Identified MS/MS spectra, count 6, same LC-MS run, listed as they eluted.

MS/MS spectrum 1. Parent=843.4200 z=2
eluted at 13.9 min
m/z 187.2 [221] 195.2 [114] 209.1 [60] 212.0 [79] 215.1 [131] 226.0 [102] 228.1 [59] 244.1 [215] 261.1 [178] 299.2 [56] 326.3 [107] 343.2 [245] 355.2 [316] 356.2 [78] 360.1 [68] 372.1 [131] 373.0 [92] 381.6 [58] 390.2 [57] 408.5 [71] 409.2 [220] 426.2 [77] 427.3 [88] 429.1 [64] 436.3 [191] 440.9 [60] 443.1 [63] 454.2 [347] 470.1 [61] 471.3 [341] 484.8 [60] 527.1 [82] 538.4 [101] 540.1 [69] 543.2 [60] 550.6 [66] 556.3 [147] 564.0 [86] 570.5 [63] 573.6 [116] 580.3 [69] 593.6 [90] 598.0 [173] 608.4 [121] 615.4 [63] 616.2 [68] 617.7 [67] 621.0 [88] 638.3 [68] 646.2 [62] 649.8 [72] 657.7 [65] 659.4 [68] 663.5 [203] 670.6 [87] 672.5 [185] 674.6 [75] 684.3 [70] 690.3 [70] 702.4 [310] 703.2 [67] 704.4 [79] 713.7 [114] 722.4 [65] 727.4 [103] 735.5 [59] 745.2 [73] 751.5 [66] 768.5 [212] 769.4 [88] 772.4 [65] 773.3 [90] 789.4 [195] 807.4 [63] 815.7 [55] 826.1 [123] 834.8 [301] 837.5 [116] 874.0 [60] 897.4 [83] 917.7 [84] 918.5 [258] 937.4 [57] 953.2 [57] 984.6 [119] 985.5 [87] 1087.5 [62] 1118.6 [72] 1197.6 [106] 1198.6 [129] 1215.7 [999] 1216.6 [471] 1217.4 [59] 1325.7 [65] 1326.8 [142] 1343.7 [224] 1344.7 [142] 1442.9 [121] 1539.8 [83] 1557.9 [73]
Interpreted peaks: b2+ at 244.1, y2+ at 261.1, b3-NH3+ at 326.3, b3+ at 343.2, y3+ at 390.2, b4-NH3+ at 454.2, b4+ at 471.3, y11++ at 608.4, b6-NH3+ at 638.3, y12-H2O++ at 663.5, y12++ at 672.5, y6-H2O+ at 684.3, y6+ at 702.4, b7-NH3+ at 751.5, b7+ at 768.5, b7+ isotope at 769.4, y7-NH3+ at 772.4, y7+ at 789.4, precursor-H2O++ at 834.8, b8+ at 897.4, y8+ at 918.5, b9+ at 984.6, b9+ isotope at 985.5, y10+ at 1118.6, y11-H2O+ at 1197.6, y11-NH3+ at 1198.6, y11+ at 1215.7, y11+ isotope at 1216.6, y12-H2O+ at 1325.7, y12+ at 1343.7, y12+ isotope at 1344.7, b14+ at 1539.8
Peptide call: KDVQPSIESPNTENK [secure]

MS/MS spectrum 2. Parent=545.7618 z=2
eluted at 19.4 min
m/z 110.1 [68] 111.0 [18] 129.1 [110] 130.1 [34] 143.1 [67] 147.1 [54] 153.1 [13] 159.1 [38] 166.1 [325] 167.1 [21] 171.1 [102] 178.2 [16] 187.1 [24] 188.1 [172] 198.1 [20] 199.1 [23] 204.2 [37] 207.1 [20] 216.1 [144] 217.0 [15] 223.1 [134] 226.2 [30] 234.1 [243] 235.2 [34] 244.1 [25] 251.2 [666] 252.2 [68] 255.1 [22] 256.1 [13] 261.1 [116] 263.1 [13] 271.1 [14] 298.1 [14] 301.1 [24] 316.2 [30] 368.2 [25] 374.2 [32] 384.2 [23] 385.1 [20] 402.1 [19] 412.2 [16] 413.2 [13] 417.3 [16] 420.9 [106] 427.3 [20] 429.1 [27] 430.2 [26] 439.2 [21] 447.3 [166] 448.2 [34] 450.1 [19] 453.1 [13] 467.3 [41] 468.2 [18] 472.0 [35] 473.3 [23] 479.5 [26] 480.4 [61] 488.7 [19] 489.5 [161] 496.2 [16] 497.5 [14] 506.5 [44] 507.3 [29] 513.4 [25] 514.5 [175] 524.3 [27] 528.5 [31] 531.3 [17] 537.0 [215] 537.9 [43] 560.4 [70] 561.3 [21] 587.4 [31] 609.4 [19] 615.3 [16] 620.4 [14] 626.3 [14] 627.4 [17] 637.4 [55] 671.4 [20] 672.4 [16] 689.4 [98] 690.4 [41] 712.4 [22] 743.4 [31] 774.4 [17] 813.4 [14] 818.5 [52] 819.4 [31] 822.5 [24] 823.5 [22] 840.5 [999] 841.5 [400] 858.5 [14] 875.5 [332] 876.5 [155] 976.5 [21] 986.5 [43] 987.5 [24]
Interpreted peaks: y1-H2O+ at 129.1, y1+ at 147.1, imm(W) at 159.1, a2+ at 188.1, b2-H2O+ at 198.1, b2-NH3+ at 199.1, b2+ at 216.1, b3-H2O+ at 255.1, y2+ at 261.1, a4+ at 374.2, b4-H2O+ at 384.2, y3+ at 447.3, y3+ isotope at 448.2, precursor-H2O++ at 537.0, y4+ at 560.4, y4+ isotope at 561.3, y5+ at 689.4, y5+ isotope at 690.4, y6+ at 818.5, y6+ isotope at 819.4, y7+ at 875.5, y7+ isotope at 876.5, y8+ at 976.5
Peptide call: NTGEEIWNK [secure]

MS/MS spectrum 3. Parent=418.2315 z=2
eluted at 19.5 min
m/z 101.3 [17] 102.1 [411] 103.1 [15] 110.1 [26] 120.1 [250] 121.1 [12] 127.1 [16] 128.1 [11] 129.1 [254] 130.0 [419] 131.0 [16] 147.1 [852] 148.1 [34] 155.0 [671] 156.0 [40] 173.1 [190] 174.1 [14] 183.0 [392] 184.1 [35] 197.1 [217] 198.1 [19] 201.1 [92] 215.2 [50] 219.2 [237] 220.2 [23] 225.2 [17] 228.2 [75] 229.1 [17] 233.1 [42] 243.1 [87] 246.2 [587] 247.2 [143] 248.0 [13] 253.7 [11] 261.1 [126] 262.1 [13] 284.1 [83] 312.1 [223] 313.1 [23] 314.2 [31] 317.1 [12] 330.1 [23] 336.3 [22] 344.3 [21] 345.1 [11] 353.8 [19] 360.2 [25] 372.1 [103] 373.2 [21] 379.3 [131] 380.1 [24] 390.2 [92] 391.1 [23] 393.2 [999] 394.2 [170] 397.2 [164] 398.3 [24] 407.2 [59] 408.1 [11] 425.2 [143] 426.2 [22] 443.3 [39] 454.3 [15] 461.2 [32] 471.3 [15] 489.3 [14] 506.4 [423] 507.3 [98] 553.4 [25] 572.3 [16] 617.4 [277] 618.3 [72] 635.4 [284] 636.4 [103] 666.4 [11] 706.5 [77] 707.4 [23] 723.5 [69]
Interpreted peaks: a1+ at 102.1, imm(F) at 120.1, y1-H2O+ at 129.1, y1+ at 147.1, a2+ at 173.1, b2-H2O+ at 183.0, b2+ at 201.1, y2-H2O+ at 228.2, y2+ at 246.2, b3-H2O+ at 312.1, b3+ at 330.1, y3+ at 393.2, y3+ isotope at 394.2, b4-H2O+ at 425.2, b4-H2O+ isotope at 426.2, b4+ at 443.3, y4+ at 506.4, y4+ isotope at 507.3, y5-H2O+ at 617.4, y5+ at 635.4, y5+ isotope at 636.4, y6+ at 706.5, y6+ isotope at 707.4
Peptide call: EAEIFVK [secure]

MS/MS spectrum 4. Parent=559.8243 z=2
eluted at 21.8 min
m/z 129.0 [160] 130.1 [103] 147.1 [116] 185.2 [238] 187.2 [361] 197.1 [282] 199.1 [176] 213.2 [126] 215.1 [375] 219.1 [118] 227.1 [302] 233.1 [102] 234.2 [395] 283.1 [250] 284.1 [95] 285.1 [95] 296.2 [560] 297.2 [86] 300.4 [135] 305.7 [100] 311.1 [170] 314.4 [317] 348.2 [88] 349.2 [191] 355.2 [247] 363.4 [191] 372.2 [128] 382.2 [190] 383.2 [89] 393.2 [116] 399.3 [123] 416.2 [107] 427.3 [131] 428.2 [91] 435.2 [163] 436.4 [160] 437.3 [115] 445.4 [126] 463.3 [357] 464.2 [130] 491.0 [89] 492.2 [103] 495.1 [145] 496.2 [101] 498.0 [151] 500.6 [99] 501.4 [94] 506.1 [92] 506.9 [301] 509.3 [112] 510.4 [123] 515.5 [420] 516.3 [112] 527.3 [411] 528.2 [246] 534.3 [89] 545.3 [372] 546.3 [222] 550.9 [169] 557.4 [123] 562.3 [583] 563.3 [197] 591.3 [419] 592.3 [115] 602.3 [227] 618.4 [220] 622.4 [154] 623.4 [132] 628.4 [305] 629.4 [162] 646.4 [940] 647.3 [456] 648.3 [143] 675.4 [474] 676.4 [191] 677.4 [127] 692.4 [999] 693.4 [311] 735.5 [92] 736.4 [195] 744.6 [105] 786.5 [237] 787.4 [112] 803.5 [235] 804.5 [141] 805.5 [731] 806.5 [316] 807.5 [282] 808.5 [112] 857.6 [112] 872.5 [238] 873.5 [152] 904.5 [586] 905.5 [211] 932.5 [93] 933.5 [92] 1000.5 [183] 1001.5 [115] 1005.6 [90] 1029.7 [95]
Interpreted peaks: y1+ at 147.1, a2+ at 187.2, b2-H2O+ at 197.1, b2+ at 215.1, y7++ or b3-H2O+ at 296.2, y4+ at 348.2, a4+ at 399.3, b4+ at 427.3, y5+ at 435.2, b5-H2O+ at 510.4, y6+ at 534.3, precursor-H2O++ at 550.9, y7+ at 591.3, y7+ isotope at 592.3, y8+ at 692.4, y8+ isotope at 693.4, y9+ at 805.5, y9+ isotope at 806.5, y10+ at 904.5, y10+ isotope at 905.5, y11+ at 1005.6
Peptide call: LTVITGVSGSGK [secure]

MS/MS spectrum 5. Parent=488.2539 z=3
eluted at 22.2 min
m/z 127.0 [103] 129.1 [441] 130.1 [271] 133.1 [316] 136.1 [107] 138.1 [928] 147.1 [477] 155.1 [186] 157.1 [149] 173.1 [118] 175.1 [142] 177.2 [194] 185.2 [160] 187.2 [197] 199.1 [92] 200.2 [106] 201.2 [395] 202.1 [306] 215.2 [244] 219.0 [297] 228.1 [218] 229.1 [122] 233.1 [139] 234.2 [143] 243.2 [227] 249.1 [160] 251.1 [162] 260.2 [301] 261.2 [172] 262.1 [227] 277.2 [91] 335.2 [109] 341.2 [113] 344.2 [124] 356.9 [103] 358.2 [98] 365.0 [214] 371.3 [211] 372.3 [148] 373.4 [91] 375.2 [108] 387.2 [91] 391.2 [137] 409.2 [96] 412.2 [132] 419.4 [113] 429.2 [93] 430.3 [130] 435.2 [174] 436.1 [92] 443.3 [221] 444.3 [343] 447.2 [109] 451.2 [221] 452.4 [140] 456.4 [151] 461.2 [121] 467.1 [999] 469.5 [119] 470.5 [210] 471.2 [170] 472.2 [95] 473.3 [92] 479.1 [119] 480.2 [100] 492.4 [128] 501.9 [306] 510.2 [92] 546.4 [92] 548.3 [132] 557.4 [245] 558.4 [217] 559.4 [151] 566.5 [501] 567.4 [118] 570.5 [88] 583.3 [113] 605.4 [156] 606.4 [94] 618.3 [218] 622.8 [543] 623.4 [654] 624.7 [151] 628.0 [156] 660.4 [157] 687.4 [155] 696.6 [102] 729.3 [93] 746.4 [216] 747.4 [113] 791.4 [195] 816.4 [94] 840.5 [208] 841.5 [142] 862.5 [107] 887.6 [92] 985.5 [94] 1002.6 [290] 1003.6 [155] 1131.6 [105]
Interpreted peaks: y1-H2O+ at 129.1, y1+ at 147.1, b2-H2O+ at 201.2, b2+ at 219.0, y2-NH3+ at 243.2, y2+ at 260.2, y6++ at 344.2, y4+ at 430.3, y8++ at 444.3, b4+ at 461.2, y9++ at 501.9, y5+ at 558.4, y10++ at 566.5, y11++ at 622.8, y6+ at 687.4, y12++ at 696.6, y7+ at 816.4, y8+ at 887.6, y9+ at 1002.6, y9+ isotope at 1003.6, y10+ at 1131.6
Peptide call: AM(ox)IEDAEEKGILK [secure]

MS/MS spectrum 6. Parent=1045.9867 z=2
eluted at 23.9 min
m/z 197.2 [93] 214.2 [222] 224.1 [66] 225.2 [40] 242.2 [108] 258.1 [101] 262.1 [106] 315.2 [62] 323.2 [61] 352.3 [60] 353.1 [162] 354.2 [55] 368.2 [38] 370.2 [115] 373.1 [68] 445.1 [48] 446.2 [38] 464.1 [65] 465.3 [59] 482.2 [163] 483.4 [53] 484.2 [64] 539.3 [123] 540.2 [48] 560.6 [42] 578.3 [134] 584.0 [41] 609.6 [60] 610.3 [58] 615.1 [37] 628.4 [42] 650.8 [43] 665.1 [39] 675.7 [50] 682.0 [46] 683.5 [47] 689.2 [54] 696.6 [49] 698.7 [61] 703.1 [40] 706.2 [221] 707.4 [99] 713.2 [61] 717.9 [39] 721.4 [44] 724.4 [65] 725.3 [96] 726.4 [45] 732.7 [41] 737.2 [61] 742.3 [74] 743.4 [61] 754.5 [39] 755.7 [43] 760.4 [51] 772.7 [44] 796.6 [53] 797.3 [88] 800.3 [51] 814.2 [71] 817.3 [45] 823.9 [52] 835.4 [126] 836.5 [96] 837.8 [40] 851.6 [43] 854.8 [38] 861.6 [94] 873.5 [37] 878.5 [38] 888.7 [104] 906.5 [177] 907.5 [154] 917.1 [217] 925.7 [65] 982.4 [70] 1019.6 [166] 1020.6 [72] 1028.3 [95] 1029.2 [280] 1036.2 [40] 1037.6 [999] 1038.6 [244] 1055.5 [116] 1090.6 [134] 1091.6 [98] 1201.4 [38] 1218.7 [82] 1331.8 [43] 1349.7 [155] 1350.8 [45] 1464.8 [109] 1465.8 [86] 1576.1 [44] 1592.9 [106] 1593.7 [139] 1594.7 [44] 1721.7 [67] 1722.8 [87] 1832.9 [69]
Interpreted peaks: a2+ at 214.2, b2-H2O+ at 224.1, b2+ at 242.2, y2+ at 262.1, b3-H2O+ at 352.3, b3-NH3+ at 353.1, b3-NH3+ isotope at 354.2, b3+ at 370.2, y4+ at 464.1, b4-NH3+ at 482.2, b4-NH3+ isotope at 483.4, b5-NH3+ at 539.3, b5-NH3+ isotope at 540.2, y5+ at 578.3, b6-NH3+ at 610.3, y6+ at 706.2, y6+ isotope at 707.4, b7-H2O+ at 724.4, b7-NH3+ at 725.3, b7-NH3+ isotope at 726.4, b7+ at 742.3, y7+ at 835.4, y16++ at 861.6, b8+ at 873.5, y8+ at 906.5, y9+ at 1019.6, y9+ isotope at 1020.6, b10-NH3+ at 1055.5, y10+ at 1090.6, y10+ isotope at 1091.6, y11+ at 1218.7, y12+ at 1349.7, y12+ isotope at 1350.8, y13+ at 1464.8, y13+ isotope at 1465.8, y15+ at 1592.9, y16+ at 1721.7, y16+ isotope at 1722.8, y17-NH3+ at 1832.9
Peptide call: QIQEGADMQALAEKNSDDK [secure]

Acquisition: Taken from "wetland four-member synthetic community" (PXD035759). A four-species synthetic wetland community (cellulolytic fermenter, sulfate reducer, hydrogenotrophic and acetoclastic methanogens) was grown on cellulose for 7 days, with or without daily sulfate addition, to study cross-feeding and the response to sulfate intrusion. Conditions of this sample: organism: Ruminiclostridium cellulolyticum + Desulfovibrio vulgaris + Methanospirillum hungatei + Methanosaeta concilii; strain: H10 + Hildenborough + JF-1 + GP6; material: cells (quad-culture cell pellet); medium: modified VM medium with 10 g/L cellulose. Enzyme used for proteolysis: trypsin. Measured on LTQ Orbitrap Elite (HCD). Fragment m/z values are accurate only to about 0.5.